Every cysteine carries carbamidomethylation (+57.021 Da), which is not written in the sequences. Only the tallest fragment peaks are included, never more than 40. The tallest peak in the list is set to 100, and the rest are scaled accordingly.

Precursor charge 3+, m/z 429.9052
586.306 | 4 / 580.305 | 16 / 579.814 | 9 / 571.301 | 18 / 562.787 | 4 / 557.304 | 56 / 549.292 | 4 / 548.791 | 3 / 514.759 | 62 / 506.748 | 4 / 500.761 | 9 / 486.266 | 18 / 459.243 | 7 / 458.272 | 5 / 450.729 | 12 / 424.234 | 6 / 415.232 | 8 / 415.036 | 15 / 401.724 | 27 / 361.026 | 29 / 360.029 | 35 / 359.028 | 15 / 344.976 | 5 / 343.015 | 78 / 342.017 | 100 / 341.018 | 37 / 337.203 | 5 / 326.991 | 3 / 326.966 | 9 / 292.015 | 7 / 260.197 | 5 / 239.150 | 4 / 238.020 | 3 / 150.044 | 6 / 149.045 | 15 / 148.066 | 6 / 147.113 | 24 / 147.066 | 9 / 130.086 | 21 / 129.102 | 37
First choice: VRTEEREQIK
Match confidence: 85%
Calculated monoisotopic mass: 1286.6943 Da
Explained intensity: 34%
Precursor neutral mass: 1286.694 Da
Ions assigned: 129.102 = y(1)-H2O, 130.086 = y(1)-NH3, 147.113 = y(1), 239.150 = b(2)-NH3, 260.197 = y(2), 337.203 = y(5) 2+, 401.724 = y(6) 2+, 424.234 = prec-NH3 3+, 450.729 = b(7) 2+, 458.272 = a(4), 486.266 = b(4), 514.759 = b(8) 2+, 562.787 = b(9)-NH3 2+, 571.301 = b(9) 2+, 586.306 = y(9)-NH3 2+

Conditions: Recorded for this sample: material: biological traces on historical clothing; extract: SDS-PAGE single band, trypsin digest. The digestion used trypsin. Instrument used: Orbitrap Astral.